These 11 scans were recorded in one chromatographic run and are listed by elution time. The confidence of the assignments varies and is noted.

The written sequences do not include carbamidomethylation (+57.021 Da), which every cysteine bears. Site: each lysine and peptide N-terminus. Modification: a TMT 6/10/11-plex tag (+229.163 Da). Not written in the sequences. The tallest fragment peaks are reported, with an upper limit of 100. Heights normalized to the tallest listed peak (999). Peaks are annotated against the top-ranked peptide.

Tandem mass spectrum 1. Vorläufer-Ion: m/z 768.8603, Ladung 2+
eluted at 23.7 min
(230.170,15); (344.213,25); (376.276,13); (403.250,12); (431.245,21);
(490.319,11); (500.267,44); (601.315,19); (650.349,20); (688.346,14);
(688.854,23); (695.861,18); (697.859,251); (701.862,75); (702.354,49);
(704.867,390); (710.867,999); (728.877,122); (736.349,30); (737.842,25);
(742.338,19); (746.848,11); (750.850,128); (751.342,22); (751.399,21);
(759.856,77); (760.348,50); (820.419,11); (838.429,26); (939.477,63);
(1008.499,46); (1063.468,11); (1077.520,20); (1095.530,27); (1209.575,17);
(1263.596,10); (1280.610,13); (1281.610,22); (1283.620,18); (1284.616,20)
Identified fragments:
376.28,y1
490.32,y2
650.35,y3
751.40,y4
838.43,y5
939.48,y6
344.21,b1
431.25,b2
820.42,y5-H2O
1008.50,y7-H3PO4
1095.53,y8-H3PO4
500.27,b3-H3PO4
601.32,b4-H3PO4
688.35,b5-H3PO4
1063.47,b8-H3PO4
403.25,a2
759.86,parent-H2O(2+)
760.35,parent-NH3(2+)
230.17,cleaved tag
Best hit: NSS[+79.9663]TSTCNK
Match confidence: very strong
Precursor error: +0.2 ppm; Intensity explained: 19%; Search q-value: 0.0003; Protein match: Uncharacterized protein (PF3D7_0108300, Q8I259); Taxon: Plasmodium falciparum

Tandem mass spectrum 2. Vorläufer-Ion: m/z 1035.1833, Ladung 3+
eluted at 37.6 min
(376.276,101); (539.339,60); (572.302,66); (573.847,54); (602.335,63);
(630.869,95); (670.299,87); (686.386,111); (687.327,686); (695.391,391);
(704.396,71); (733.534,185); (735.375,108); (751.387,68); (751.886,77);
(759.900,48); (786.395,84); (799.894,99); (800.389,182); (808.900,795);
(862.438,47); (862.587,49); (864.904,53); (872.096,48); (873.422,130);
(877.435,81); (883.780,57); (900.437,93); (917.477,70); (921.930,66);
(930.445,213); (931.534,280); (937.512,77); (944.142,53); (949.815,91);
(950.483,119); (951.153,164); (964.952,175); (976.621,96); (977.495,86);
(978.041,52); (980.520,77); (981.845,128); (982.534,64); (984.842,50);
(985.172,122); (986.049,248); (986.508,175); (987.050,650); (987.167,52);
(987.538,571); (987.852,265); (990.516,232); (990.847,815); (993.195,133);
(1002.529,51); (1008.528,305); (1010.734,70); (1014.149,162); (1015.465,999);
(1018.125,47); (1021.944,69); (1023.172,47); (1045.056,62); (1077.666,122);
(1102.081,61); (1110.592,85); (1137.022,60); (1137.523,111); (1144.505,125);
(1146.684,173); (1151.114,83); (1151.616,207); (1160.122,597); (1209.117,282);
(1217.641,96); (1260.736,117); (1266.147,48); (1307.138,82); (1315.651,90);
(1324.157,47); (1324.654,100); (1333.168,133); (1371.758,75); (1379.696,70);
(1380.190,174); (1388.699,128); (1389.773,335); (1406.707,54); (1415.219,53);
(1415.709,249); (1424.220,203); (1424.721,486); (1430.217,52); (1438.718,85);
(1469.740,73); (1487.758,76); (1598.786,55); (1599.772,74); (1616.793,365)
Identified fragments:
376.28,y1
733.53,y2
976.62,y4
1077.67,y5
539.34,y5(2+)
1487.76,y8
980.52,y10(2+)
1209.12,y14(2+)
572.30,b3
687.33,b4
786.40,b5
900.44,b6
1015.47,b7
1144.51,b8
751.39,b9(2+)
1616.79,b10
808.90,b10(2+)
873.42,b11(2+)
930.45,b12(2+)
1146.68,y6-H3PO4
573.85,y6-H3PO4(2+)
1260.74,y7-H3PO4
630.87,y7-H3PO4(2+)
1389.77,y8-H3PO4
1469.74,y8-H2O
695.39,y8-H3PO4(2+)
735.38,y8-H2O(2+)
931.53,y10-H3PO4(2+)
1110.59,y13-H3PO4(2+)
1160.12,y14-H3PO4(2+)
1217.64,y15-H3PO4(2+)
670.30,b4-NH3
1598.79,b10-H2O
1599.77,b10-NH3
799.89,b10-H2O(2+)
800.39,b10-NH3(2+)
864.90,b11-NH3(2+)
921.93,b12-NH3(2+)
964.95,b13-H3PO4(2+)
1137.02,b16-H3PO4(2+)
1315.65,b17-H3PO4(2+)
1002.53,parent-H3PO4(3+)
602.34,int. DEK
751.89,b9(2+) isotope
1137.52,b16-H3PO4(2+) isotope
Best hit: NNNDVNDEKDENS[+79.9663]TNEKK
Match confidence: very strong
Precursor error: +0.1 ppm; Intensity explained: 51%; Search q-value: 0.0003; Protein match: Uncharacterized protein (PF3D7_1313800, C0H5B3); Taxon: Plasmodium falciparum

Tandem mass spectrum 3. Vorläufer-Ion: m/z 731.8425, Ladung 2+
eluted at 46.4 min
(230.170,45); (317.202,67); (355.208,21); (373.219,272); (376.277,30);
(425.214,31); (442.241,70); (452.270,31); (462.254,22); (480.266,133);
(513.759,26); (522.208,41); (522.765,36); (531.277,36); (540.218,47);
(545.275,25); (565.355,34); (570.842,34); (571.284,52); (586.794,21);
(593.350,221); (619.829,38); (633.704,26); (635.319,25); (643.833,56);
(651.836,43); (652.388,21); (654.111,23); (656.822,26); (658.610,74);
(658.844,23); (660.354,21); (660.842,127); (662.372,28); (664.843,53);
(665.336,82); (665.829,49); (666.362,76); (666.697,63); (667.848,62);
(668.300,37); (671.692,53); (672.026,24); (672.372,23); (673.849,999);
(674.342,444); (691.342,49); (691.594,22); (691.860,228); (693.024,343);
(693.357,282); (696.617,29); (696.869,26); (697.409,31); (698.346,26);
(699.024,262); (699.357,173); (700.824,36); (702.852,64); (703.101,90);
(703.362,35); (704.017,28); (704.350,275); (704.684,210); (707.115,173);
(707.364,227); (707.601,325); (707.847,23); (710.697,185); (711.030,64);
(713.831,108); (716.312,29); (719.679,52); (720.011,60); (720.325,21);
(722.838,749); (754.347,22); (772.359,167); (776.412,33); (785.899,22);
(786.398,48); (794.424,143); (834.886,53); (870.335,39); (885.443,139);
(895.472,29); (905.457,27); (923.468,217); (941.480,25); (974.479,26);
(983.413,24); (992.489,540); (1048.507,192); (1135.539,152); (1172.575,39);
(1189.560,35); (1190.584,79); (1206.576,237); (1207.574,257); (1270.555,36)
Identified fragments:
373.22,y3
540.22,y4
870.34,y7
983.41,y8
317.20,b1
480.27,b2
593.35,b3
794.42,b5
923.47,b6
355.21,y3-H2O
442.24,y4-H3PO4
522.21,y4-H2O
571.28,y5-H3PO4
772.36,y7-H3PO4
885.44,y8-H3PO4
1048.51,y9-H3PO4
462.25,b2-H2O
662.37,b4-H2O
776.41,b5-H2O
905.46,b6-H2O
992.49,b7-H3PO4
1190.58,b9-H3PO4
1270.56,b9-H2O
452.27,a2
565.36,a3
895.47,a6
722.84,parent-H2O(2+)
230.17,cleaved tag
Best hit: SYLSNES[+79.9663]PTR
Match confidence: very strong
Precursor error: +0.0 ppm; Intensity explained: 33%; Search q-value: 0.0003; Protein match: Regulator of chromosome condensation, putative (PF3D7_0711500, C0H4M6); Taxon: Plasmodium falciparum

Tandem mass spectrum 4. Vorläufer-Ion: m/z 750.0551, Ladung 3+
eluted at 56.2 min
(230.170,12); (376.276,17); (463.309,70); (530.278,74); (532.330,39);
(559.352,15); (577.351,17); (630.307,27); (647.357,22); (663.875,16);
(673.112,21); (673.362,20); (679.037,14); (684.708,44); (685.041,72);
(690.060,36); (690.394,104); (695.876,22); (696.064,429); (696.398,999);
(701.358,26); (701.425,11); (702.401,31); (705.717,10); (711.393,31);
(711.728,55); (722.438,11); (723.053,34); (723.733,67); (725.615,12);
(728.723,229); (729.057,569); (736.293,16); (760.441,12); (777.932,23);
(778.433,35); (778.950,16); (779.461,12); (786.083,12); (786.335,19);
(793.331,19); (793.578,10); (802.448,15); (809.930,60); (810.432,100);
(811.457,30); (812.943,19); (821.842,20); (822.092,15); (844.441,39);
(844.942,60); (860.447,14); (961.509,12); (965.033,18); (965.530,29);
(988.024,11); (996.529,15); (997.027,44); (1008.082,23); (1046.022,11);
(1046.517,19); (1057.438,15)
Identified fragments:
376.28,y1
463.31,y2
630.31,y3
530.28,b3
695.88,b8(2+)
809.93,b10(2+)
532.33,y3-H3PO4
647.36,y4-H3PO4
760.44,y5-H3PO4
559.35,y6-H3PO4(2+)
844.44,b11-H3PO4(2+)
728.72,parent-CH4SO(3+)
230.17,cleaved tag
729.06,parent-CH4SO(3+) isotope
810.43,b10(2+) isotope
844.94,b11-H3PO4(2+) isotope
Best hit: NADENM[+15.9949]IKLDS[+79.9663]SK
Match confidence: strong
Precursor error: +0.4 ppm; Intensity explained: 35%; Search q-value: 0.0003; Protein match: Uncharacterized protein (PF3D7_0108300, Q8I259); Taxon: Plasmodium falciparum

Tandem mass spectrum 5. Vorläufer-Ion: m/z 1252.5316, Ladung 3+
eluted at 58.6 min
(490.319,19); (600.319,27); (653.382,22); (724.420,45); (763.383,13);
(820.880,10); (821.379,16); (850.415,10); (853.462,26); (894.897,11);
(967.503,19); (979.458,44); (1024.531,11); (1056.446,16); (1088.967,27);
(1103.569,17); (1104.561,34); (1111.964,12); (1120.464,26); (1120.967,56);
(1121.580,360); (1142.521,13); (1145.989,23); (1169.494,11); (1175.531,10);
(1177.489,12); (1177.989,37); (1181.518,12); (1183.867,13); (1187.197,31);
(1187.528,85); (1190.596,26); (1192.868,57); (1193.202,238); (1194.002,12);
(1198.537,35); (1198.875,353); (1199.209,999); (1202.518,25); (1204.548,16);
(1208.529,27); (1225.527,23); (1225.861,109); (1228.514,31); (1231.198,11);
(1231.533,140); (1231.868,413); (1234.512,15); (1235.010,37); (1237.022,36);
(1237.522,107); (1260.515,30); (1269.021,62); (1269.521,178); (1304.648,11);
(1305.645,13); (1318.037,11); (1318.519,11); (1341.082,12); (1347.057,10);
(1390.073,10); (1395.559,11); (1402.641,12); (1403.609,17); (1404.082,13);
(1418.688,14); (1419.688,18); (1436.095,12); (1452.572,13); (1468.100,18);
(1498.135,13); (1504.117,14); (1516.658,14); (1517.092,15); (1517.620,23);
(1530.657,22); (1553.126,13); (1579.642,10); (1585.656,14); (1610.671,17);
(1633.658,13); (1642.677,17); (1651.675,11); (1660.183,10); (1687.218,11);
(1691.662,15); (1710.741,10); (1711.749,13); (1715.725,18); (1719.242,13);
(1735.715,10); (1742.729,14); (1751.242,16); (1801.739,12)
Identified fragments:
490.32,y2
653.38,y3
724.42,y4
853.46,y5
967.50,y6
1024.53,y7
1121.58,y8
1516.66,y11
600.32,b4
763.38,b5
850.42,b6
979.46,b7
1142.52,b8
820.88,b12(2+)
1120.46,b16(2+)
1177.49,b17(2+)
1234.51,b18(2+)
1103.57,y8-H2O
1104.56,y8-NH3
1190.60,y9-H3PO4
1304.65,y10-H3PO4
1418.69,y11-H3PO4
1269.02,b19-H3PO4(2+)
1231.20,parent-CH4SO(3+)
821.38,b12(2+) isotope
1120.97,b16(2+) isotope
1235.01,b18(2+) isotope
1269.52,b19-H3PO4(2+) isotope
1305.65,y10-H3PO4 isotope
1419.69,y11-H3PO4 isotope
Best hit: GPSEYSEYNRNNM[+15.9949]CYENNS[+79.9663]PGNEAYNK
Match confidence: very strong
Precursor error: +0.6 ppm; Intensity explained: 26%; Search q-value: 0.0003; Protein match: Replication protein A1, large subunit (PF3D7_0409600, Q9U0J0); Taxon: Plasmodium falciparum

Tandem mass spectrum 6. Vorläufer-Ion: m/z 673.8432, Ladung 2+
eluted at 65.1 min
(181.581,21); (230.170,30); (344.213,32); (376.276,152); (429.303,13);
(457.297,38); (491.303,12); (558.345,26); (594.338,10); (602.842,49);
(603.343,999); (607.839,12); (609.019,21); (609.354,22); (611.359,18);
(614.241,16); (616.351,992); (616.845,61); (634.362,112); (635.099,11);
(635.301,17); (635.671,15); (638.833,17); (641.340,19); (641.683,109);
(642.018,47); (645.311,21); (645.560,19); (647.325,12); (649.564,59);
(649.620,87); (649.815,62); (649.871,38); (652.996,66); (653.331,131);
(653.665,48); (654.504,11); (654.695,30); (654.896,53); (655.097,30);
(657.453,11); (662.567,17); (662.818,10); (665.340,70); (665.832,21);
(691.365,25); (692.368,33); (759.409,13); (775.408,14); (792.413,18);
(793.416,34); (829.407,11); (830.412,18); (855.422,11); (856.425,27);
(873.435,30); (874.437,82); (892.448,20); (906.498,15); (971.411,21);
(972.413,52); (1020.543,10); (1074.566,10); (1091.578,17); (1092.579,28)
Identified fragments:
376.28,y1
491.30,y2
344.21,b1
457.30,b2
558.35,b3
971.41,b6
691.37,y4-H3PO4
792.41,y5-H3PO4
873.44,b6-H3PO4
429.30,a2
230.17,cleaved tag
Best hit: NITS[+79.9663]MDK
Match confidence: strong
Precursor error: -0.0 ppm; Intensity explained: 10%; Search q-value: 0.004; Protein match: Major facilitator superfamily domain-containing protein, putative (PF3D7_1203400, Q8I611); Taxon: Plasmodium falciparum

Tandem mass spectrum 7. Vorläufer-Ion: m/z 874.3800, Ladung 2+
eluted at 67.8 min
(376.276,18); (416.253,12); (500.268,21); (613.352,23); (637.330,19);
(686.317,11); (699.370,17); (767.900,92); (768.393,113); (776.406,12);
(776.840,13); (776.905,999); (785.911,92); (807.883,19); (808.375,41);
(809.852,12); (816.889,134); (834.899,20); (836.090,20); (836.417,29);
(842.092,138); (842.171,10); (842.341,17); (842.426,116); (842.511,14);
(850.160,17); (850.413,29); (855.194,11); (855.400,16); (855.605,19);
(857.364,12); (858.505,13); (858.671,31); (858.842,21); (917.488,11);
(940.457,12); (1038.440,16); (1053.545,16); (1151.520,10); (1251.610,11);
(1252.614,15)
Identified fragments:
376.28,y1
699.37,y3
768.39,y4-H3PO4
500.27,b3-H3PO4
613.35,b4-H3PO4
Best hit: SNS[+79.9663]LNGS[+79.9663]CYK
Match confidence: weak
Could also be: S[+79.9663]NSLNGS[+79.9663]CYK (weak)
The site of the modification is ambiguous.
Protein match: Inner membrane complex protein (PF3D7_1345600, A0A5K1K8Y1); Taxon: Plasmodium falciparum

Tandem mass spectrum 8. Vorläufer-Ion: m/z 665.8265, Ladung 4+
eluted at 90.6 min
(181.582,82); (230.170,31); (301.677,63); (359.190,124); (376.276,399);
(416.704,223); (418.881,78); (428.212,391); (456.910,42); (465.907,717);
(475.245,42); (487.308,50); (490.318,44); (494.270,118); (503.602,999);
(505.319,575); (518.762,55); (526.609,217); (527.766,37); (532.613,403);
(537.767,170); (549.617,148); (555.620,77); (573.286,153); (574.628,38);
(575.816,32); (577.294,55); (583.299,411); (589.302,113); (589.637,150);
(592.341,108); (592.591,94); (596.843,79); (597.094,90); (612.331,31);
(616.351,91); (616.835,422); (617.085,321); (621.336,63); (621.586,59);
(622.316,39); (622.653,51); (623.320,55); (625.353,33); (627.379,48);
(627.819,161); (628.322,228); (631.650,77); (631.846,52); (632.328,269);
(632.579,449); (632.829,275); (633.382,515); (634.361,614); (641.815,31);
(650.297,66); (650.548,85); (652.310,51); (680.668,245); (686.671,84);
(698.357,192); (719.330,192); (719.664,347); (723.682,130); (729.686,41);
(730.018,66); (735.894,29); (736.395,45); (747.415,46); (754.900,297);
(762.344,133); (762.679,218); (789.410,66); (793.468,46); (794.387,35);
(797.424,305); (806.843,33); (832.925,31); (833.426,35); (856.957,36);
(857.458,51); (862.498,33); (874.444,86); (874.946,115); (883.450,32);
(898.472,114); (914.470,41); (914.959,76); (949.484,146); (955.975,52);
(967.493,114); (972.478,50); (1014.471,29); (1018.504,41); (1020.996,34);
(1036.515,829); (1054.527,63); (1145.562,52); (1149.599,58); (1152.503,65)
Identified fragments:
376.28,y1
505.32,y2
634.36,y3
797.42,y4
898.47,y5
1152.50,y7
914.96,y13(2+)
301.68,b3(2+)
359.19,b4(2+)
416.70,b5(2+)
537.77,b7(2+)
1145.56,b8
573.29,b8(2+)
641.82,b9(2+)
428.21,b9(3+)
698.36,b10(2+)
465.91,b10(3+)
754.90,b11(2+)
503.60,b11(3+)
719.33,b16(3+)
762.34,b17(3+)
487.31,y2-H2O
616.35,y3-H2O
967.49,y6-H2O
1054.53,y7-H3PO4
527.77,y7-H3PO4(2+)
789.41,b12-H3PO4(2+)
832.93,b13-H3PO4(2+)
883.45,b14-H3PO4(2+)
230.17,cleaved tag
719.66,b16(3+) isotope
762.68,b17(3+) isotope
833.43,b13-H3PO4(2+) isotope
Best hit: RTDDDIEAHLLS[+79.9663]STYEEK
Match confidence: moderate
Could also be: RTDDDIEAHLLSS[+79.9663]TYEEK (very weak)
The site of the modification is ambiguous.
Protein match: V-type proton ATPase subunit a, putative (PF3D7_0806800, Q8IAQ8); Taxon: Plasmodium falciparum

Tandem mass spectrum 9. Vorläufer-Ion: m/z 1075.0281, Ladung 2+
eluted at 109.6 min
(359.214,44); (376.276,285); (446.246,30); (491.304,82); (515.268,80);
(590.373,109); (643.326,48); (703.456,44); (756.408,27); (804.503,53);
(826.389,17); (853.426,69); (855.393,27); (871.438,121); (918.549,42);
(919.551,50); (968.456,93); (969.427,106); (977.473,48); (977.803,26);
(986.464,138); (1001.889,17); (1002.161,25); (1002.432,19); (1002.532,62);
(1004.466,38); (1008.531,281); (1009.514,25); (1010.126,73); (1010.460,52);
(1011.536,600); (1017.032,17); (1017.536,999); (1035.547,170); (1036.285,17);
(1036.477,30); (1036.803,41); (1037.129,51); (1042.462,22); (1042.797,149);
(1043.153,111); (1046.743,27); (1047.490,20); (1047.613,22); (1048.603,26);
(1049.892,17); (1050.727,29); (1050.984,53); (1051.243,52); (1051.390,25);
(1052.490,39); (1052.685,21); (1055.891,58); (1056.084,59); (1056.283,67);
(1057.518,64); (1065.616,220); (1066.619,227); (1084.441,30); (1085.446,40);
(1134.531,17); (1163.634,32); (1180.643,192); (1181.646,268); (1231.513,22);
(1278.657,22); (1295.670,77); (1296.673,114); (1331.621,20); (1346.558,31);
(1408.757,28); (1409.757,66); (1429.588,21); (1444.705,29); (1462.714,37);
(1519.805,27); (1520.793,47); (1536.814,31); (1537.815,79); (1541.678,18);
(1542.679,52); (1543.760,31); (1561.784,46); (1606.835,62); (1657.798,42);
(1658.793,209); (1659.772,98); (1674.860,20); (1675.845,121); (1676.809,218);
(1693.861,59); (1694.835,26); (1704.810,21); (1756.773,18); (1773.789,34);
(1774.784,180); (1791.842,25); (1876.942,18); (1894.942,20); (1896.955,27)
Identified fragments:
376.28,y1
491.30,y2
590.37,y3
703.46,y4
804.50,y5
918.55,y6
1065.62,y7
1180.64,y8
1295.67,y9
1408.76,y10
1536.81,y11
359.21,b1
446.25,b2
1084.44,b7
1231.51,b8
1773.79,b13
1047.61,y7-H2O
515.27,b3-H3PO4
643.33,b4-H3PO4
756.41,b5-H3PO4
871.44,b6-H3PO4
986.46,b7-H3PO4
1429.59,b10-NH3
1541.68,b11-H2O
1066.62,y7 isotope
1085.45,b7 isotope
1181.65,y8 isotope
1296.67,y9 isotope
Best hit: ESS[+79.9663]QIDDFNTIVDK
Match confidence: very strong
Precursor error: +1.1 ppm; Intensity explained: 31%; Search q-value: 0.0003; Protein match: Putative rRNA methyltransferase (PF3D7_1354300, Q8IDF8); Taxon: Plasmodium falciparum

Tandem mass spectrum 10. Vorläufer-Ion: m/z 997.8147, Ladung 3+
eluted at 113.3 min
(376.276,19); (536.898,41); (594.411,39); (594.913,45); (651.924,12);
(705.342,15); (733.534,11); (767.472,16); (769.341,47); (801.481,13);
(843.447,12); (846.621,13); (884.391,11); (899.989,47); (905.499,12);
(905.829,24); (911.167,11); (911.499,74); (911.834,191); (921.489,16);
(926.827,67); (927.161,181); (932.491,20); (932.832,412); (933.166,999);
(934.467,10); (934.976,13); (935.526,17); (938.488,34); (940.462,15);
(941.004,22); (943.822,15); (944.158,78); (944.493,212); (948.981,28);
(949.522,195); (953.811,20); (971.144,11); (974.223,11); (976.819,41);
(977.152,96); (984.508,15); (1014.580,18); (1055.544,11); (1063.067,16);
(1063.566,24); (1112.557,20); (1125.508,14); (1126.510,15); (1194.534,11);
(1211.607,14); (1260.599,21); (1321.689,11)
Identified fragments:
376.28,y1
733.53,y2
846.62,y3
536.90,y5(2+)
594.41,y6(2+)
651.92,y7(2+)
769.34,b4
1125.51,b7
801.48,y10-H3PO4(2+)
1063.07,y14-H3PO4(2+)
705.34,b4-CH4SO
1194.53,b8-H3PO4
594.91,y6(2+) isotope
1063.57,y14-H3PO4(2+) isotope
1126.51,b7 isotope
Best hit: NYM[+15.9949]DNLES[+79.9663]S[+79.9663]TEDDIIIKK
Match confidence: weak
Could also be: NYM[+15.9949]DNLES[+79.9663]ST[+79.9663]EDDIIIKK (very weak)
The site of the modification is ambiguous.
Protein match: DNA mismatch repair protein (PF3D7_0505500, Q8I447); Taxon: Plasmodium falciparum

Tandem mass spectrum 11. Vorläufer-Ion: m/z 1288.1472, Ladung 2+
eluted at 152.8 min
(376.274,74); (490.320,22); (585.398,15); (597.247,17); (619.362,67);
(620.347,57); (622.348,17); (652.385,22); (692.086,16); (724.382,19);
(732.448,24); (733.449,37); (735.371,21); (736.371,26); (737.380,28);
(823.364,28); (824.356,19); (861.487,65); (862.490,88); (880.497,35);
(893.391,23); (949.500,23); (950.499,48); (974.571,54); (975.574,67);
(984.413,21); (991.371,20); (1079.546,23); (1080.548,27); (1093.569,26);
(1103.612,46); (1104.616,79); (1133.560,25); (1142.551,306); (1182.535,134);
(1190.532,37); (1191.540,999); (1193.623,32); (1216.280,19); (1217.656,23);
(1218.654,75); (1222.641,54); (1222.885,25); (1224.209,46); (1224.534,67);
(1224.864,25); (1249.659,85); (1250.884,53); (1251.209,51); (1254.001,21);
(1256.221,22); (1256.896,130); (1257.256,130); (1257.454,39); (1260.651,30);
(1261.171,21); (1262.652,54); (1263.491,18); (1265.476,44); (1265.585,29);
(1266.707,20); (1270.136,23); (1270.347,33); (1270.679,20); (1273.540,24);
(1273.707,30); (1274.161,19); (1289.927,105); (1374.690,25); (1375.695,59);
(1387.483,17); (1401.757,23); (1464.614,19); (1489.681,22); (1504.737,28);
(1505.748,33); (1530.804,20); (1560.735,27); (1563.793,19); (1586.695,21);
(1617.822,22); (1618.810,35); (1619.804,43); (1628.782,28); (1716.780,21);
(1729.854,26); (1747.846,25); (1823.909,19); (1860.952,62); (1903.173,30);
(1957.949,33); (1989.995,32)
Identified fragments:
376.27,y1
620.35,y3
735.37,y4
949.50,y6
490.32,b2
619.36,b3
732.45,b4
861.49,b5
974.57,b6
1103.61,b7
1217.66,b8
1260.65,y9-H3PO4
1374.69,y10-H3PO4
Best hit: FLEIEIENS[+79.9663]IETLDEDK
Match confidence: strong
Precursor error: +1.5 ppm; Intensity explained: 11%; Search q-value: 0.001; Protein match: Major facilitator superfamily-related transporter, putative (PF3D7_0614300, C6KSY4); Taxon: Plasmodium falciparum

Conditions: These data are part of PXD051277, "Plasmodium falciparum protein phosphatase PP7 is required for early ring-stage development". organism=Plasmodium falciparum 3D7. Sample details: strain: 3D7 DiCre PP7-HA:loxP; material: schizonts (saponin-lysed parasite pellet); medium: RPMI 1640 with Albumax II in human erythrocytes; extract: SMOAC phosphopeptide enrichment, basic reversed-phase fractionation; tmt channels: vehicle (DMSO) vs rapamycin-induced PP7 disruption, 5 each; fraction: fraction 4. Proteolysis was carried out with trypsin. Fragmentation by CID; spectra measured on Orbitrap Eclipse.